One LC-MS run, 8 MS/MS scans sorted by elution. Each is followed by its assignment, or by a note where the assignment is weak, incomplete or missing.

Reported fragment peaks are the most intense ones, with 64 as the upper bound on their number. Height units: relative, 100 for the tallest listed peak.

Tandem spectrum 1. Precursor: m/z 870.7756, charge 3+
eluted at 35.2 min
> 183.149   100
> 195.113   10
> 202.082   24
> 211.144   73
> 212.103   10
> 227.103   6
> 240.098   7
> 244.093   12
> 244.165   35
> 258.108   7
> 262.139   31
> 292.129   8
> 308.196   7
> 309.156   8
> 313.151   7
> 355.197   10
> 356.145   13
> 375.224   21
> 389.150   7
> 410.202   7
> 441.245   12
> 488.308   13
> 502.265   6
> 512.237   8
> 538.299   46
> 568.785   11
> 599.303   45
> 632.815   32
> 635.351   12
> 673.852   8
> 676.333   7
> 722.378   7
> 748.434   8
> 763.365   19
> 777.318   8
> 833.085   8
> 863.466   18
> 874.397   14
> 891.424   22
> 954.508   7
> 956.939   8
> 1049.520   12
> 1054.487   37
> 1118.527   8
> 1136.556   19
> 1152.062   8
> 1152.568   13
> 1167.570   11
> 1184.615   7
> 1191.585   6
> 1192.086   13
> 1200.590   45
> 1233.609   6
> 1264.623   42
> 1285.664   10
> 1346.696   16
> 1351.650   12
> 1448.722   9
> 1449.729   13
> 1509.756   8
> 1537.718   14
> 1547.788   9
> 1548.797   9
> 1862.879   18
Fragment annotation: y2 (244.165); y5 (599.303); y10 (1184.615); y11 (1285.664); y12 (1448.722); y13 (1547.788); b2 (202.082); y3-H2O (355.197); y12 iso1 (1449.729); y13 iso1 (1548.797)
Possible identities:
1. NSNEEQFLVVYTSKEQIPEEPK as its M+2 isotope, 85%
Mods: none | Taxon: Roseburia intestinalis

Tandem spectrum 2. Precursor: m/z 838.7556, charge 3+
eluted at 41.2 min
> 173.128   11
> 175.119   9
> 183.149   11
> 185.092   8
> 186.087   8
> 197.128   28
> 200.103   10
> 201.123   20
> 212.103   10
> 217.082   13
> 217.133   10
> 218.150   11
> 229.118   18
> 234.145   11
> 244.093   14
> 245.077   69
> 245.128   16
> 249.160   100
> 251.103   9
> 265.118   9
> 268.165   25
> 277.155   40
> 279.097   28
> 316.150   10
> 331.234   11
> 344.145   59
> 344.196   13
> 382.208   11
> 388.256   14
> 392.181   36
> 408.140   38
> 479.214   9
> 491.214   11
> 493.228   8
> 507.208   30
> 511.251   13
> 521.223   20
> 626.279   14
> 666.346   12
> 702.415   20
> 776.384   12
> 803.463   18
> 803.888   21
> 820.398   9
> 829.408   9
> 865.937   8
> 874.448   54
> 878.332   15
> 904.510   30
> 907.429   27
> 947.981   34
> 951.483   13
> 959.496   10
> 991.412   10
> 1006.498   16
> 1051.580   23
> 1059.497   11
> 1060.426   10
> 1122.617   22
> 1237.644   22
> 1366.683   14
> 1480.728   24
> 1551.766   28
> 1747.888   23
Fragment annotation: y2 (218.150); y3 (331.234); y6 (702.415); y7 (803.463); y8 (904.510); y9 (1051.580); y10 (1122.617); y11 (1237.644); y12 (1366.683); y13 (1480.728); y14 (1551.766); y14^2 (776.384); y16 (1747.888); y16^2 (874.448); y17^2 (947.981); b2 (277.155); b3 (392.181); b4 (521.223); y2-NH3 (201.123); y16-NH3^2 (865.937); a2 (249.160); a4 (493.228); int AN (186.087); int PV (197.128); int DE-CO (217.082); int FP-CO (217.133); int EV (229.118); int NE (244.093); int DE (245.077); int FP (245.128); int YD-CO (251.103); int PVA (268.165); int YD (279.097); int DEV (344.145); int VFP (344.196); int PVAN (382.208); int YDE (408.140); int DEVF (491.214); int YDEV (507.208); int PVANE (511.251); int PVANED (626.279)
Possible identities:
1. IYDEVFPVANEDAFTTGK(+57.02)ELAK, 60%
2. IYDEVFPVANEDAFTTGKE(+57.02)LAK, 10%
The site of the modification is ambiguous.

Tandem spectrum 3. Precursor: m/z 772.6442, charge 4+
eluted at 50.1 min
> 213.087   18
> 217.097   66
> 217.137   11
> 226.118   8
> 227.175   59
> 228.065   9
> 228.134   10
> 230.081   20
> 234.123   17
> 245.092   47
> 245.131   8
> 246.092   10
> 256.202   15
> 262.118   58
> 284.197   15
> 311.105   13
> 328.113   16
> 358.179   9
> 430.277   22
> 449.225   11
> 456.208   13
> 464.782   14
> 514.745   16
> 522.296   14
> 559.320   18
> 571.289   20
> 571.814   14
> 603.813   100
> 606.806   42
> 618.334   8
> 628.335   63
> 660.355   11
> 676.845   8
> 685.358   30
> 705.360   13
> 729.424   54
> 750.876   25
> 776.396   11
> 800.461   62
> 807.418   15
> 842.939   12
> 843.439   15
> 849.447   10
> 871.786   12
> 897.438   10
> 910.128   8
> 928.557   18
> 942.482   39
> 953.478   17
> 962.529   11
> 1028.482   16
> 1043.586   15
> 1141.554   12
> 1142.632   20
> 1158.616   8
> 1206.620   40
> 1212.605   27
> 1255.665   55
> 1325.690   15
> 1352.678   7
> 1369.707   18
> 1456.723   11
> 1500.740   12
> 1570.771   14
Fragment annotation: y4 (430.277); y5 (559.320); y7 (729.424); y8 (800.461); y9 (928.557); y9^2 (464.782); y10 (1043.586); y10^2 (522.296); y11 (1158.616); y12 (1255.665); y12^2 (628.335); y13 (1369.707); y13^2 (685.358); y14 (1500.740); y14^2 (750.876); y15^2 (807.418); y16^2 (842.939); y25^3 (871.786); y26^3 (910.128); y27^3 (942.482); b2 (262.118); b28^2 (1456.723); y13-NH3 (1352.678); y13-NH3^2 (676.845); b2-NH3 (245.092); a2 (234.123); int PD (213.087); int ML-CO (217.137); int ML (245.131); int MN (246.092); int PDD (328.113); int PDDK (456.208); y16^2 iso1 (843.439)
Possible identities:
1. FNPDGTLDRAAMLAIMNPDDKAGLEAALR as its M+1 isotope, 99%
Mods: none | Taxon: Roseburia intestinalis

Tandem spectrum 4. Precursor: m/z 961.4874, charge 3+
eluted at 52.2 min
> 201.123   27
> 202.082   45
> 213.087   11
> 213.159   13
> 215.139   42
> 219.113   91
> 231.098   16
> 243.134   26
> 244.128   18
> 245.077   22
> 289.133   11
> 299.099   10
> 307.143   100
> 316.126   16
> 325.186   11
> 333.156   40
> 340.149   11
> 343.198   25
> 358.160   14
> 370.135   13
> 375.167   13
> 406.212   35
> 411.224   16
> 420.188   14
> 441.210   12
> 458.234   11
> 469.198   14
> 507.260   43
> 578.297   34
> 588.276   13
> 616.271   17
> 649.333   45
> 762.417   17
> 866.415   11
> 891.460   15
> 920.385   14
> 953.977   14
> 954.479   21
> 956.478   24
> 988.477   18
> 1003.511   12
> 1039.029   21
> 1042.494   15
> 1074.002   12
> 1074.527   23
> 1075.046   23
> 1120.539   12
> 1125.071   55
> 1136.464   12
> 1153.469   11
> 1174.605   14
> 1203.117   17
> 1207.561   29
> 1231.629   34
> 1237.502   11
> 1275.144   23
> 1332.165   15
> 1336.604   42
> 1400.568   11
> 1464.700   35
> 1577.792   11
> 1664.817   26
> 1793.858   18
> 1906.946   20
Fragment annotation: y2 (307.143); y3 (406.212); y4 (507.260); y5 (578.297); y6 (649.333); y7 (762.417); y8 (891.460); y10 (1120.539); y11 (1207.561); y12 (1336.604); y13 (1464.700); y14 (1577.792); y15 (1664.817); y16 (1793.858); y17 (1906.946); y17^2 (953.977); y18^2 (1003.511); y19^2 (1039.029); y21^2 (1125.071); y22^2 (1174.605); y23^2 (1203.117); y24^2 (1231.629); y25^2 (1275.144); y26^2 (1332.165); b2 (219.113); b3 (333.156); b4 (420.188); y2-H2O (289.133); y9-H2O (988.477); b3-NH3 (316.126); b7-NH3 (616.271); int VT (201.123); int NS (202.082); int VL (213.159); int LE-CO (215.139); int LE (243.134); int TAA (244.128); int DE (245.077); int DEI-H2O (340.149); int VTAA (343.198); int DEI (358.160); y17^2 iso1 (954.479)
Possible identities:
1. FANSGGVTAAVLESLKESNDEIAATVC(+57.02)K as its M+1 isotope, 99%
Mods: carbamidomethylation on C27 | Taxon: Roseburia intestinalis

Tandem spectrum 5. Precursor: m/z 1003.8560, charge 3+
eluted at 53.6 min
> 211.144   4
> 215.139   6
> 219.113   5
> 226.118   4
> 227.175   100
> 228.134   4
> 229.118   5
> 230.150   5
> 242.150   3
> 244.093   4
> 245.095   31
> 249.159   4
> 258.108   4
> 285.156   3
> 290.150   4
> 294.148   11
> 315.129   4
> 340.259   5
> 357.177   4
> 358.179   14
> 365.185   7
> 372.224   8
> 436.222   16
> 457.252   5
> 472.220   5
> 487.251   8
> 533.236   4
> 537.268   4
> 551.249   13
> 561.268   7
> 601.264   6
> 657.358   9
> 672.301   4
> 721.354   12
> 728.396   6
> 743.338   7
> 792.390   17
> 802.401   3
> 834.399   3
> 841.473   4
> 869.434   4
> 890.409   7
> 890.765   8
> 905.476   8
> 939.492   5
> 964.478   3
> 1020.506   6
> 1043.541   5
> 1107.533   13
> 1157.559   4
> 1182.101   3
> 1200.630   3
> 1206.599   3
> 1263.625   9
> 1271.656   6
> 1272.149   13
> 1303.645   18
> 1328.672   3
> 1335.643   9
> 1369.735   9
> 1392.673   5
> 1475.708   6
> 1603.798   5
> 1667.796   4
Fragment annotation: y9 (964.478); y11 (1206.599); y12 (1392.673); b7 (657.358)
Possible identities:
1. TNVLGTAVMLNC(+57.02)AKAAWELPDGSFKEGK as its M+2 isotope, 55%

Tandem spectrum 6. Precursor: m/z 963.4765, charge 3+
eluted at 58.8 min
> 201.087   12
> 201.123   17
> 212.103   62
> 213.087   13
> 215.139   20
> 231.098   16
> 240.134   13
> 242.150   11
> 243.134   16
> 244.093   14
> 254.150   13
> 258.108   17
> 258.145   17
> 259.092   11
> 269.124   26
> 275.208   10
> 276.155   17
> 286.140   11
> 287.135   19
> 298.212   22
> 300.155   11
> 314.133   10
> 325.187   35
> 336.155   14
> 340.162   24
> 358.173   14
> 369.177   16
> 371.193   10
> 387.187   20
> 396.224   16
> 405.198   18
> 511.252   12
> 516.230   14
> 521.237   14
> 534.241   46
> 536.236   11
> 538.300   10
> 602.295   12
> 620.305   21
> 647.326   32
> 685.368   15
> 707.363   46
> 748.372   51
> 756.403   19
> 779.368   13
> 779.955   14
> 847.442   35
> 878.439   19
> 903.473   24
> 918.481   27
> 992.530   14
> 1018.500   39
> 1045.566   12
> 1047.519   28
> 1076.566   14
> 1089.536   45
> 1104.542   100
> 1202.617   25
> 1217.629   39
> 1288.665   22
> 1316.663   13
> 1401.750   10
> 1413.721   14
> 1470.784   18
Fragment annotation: y2 (276.155); y3 (405.198); y4 (534.241); y5 (647.326); y6 (748.372); y7 (847.442); y8 (918.481); y9 (1047.519); y10 (1104.542); y11 (1217.629); y12 (1288.665); y13 (1401.750); b3 (287.135); b4 (358.173); b5 (521.237); b6 (620.305); y2-H2O (258.145); y3-H2O (387.187); y4-H2O (516.230); b3-H2O (269.124); b4-H2O (340.162); b6-H2O (602.295); int EA (201.087); int VT (201.123); int TE-H2O (213.087); int TI (215.139); int TE (231.098); int ALG (242.150); int EL (243.134); int GEA (258.108); int EE (259.092); int LAL (298.212); int LGE (300.155); int TAY (336.155); int ALGE (371.193)
Possible identities:
1. GQTAYVSADYVTTELALGEAVTIEEEK as its M+1 isotope, 99%
Mods: none | Taxon: Roseburia intestinalis

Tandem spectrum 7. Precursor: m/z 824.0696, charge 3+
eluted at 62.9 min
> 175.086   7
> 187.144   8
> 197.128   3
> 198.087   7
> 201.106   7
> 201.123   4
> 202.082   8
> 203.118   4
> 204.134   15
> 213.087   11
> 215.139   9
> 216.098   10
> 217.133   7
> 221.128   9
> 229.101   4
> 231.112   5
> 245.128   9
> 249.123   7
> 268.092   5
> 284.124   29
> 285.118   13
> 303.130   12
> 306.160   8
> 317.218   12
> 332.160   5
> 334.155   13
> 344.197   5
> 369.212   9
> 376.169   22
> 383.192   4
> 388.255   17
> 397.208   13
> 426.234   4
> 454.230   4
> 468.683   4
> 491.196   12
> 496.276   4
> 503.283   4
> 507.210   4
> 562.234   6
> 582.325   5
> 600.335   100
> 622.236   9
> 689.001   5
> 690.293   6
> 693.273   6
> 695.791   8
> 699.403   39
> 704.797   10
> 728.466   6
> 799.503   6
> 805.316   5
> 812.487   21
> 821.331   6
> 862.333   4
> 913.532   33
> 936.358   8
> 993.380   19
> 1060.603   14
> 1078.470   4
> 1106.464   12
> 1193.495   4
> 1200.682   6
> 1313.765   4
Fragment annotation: y2 (204.134); y3 (317.218); y4 (388.255); y5 (503.283); y6 (600.335); y7 (699.403); y8 (812.487); y9 (913.532); y10 (1060.603); b2 (229.101); b3 (376.169); b4 (507.210); b5 (622.236); b6 (693.273); b7 (821.331); b8 (936.358); b9 (993.380); b10 (1106.464); b11 (1193.495); y6-H2O (582.325); a2 (201.106); a10 (1078.470); int TI-CO (187.144); int VP (197.128); int NT-H2O (198.087); int IS (201.123); int SN (202.082); int PD (213.087); int TI (215.139); int NT (216.098); int PF-CO (217.133); int TF-CO (221.128); int TF-H2O (231.112); int PF (245.128); int TF (249.123); int PDA (284.124); int SNT-H2O (285.118); int SNT (303.130); int VPDA (383.192); int PDAL (397.208); int PDALG (454.230); int PFMD (491.196); int PFMDA (562.234); int PFMDAQ (690.293)
Possible identities:
1. MPFMDAQDGISNTFTIVPDALGK as its M+2 isotope, 98%
Mods: none | Taxon: Roseburia intestinalis

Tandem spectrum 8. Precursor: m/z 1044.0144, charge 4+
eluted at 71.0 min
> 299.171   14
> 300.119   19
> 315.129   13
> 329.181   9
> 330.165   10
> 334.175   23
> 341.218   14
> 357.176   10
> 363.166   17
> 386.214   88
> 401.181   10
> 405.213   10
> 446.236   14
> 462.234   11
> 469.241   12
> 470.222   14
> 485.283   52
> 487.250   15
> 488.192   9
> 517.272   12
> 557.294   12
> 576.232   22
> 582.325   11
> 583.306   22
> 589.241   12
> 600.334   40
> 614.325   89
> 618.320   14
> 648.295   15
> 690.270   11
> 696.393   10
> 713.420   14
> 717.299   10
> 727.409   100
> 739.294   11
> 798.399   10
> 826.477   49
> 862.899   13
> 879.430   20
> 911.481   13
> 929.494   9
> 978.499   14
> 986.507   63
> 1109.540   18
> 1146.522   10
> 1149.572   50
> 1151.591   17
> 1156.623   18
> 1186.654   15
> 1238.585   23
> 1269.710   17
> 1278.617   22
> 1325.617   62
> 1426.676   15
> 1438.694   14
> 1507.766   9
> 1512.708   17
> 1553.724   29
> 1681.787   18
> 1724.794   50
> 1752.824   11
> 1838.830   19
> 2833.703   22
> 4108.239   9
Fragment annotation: y3 (386.214); y4 (485.283); y5 (614.325); y6 (727.409); y7 (826.477); y8 (986.507); y9 (1149.572); y10 (1278.617); y12 (1512.708); y14 (1724.794); y14^2 (862.899); y15 (1838.830); b5 (487.250); b6 (600.334); b7 (713.420); b9 (929.494); b11 (1156.623); b12 (1269.710); b5-H2O (469.241); b5-NH3 (470.222); b6-H2O (582.325); b6-NH3 (583.306); b7-NH3 (696.393); b9-H2O (911.481); int ALN (299.171); int PDS (300.119); int NIT (329.181); int ISE (330.165); int LNI (341.218); int ELN (357.176); int QYA (363.166); int VQYA (462.234); int PDSFE (576.232); int PDSFEY (739.294)
Possible identities:
1. TSALNIISELNITGGC(+57.02)NVQYALNPDSFEYC(+57.02)VIEVNPR as its M+2 isotope, 80%
2. TSALNIISELNITGGC(+57.02)N(+0.98)VQYALNPDSFEYC(+57.02)VIEVNPR as its M+1 isotope, 5%
The extra dalton could be deamidation or an isotope peak.
Taxon: Roseburia intestinalis

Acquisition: The sample under study is from Roseburia intestinalis L1-82. Sample details: strain: L1-82; genome: PRJNA30005; medium: YCFA with 0.5% glucose; time: mid-exponential phase. Digestion of the proteins employed trypsin. Which instrument and fragmentation? Q Exactive and HCD.